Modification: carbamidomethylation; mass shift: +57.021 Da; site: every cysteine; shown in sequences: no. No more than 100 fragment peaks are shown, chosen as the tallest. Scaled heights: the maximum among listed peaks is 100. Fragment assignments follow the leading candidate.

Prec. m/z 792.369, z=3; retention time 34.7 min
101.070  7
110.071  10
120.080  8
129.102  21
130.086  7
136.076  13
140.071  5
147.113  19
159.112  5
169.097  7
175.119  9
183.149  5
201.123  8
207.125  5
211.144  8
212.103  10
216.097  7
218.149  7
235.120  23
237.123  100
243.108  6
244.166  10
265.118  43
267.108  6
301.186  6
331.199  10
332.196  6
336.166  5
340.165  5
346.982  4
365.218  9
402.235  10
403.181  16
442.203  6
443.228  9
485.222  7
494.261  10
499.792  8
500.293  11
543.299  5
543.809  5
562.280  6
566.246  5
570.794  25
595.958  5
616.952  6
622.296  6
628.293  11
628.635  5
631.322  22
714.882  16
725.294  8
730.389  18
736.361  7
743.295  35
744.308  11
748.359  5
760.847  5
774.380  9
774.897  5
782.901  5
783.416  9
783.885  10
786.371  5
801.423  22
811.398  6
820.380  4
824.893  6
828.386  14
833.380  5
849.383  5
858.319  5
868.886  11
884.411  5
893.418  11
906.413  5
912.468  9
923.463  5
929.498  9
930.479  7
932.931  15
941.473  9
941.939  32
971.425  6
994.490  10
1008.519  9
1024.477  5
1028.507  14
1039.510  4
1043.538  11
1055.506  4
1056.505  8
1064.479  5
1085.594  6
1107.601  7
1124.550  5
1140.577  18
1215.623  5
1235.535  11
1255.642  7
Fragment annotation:
147.113 → y1
218.149 → y2
365.218 → y3
494.261 → y4
631.322 → y5
730.389 → y6
801.423 → y7
929.498 → y8
1043.538 → y9
1140.577 → y10
570.794 → y10++
824.893 → y14++
893.418 → y15++
941.939 → y16++
265.118 → b2
828.386 → b7
1235.535 → b10
129.102 → y1-H2O
130.086 → y1-NH3
201.123 → y2-NH3
783.416 → y7-H2O
912.468 → y8-NH3
562.280 → y10-NH3++
884.411 → y15-H2O++
932.931 → y16-H2O++
237.123 → a2
786.371 → parent-H2O+++
207.125 → internal PH-CO
212.103 → internal PN
235.120 → internal PH
243.108 → internal NQ
267.108 → internal HE
336.166 → internal PHT
340.165 → internal PNQ
743.295 → internal PHTYED
101.070 → Imm-Q
110.071 → Imm-H
120.080 → Imm-F
136.076 → Imm-Y
Candidate: TYIDPHTYEDPNQAVHEFAK - 99%
Backbone bonds with an ion: 15 of 19
Stretches of unproven order: T1-Y2, I3-D4, Y8-D10

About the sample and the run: Sample details: run type: standard. MS2 fragmentation method: HCD. These are synthetic peptides, not a digest.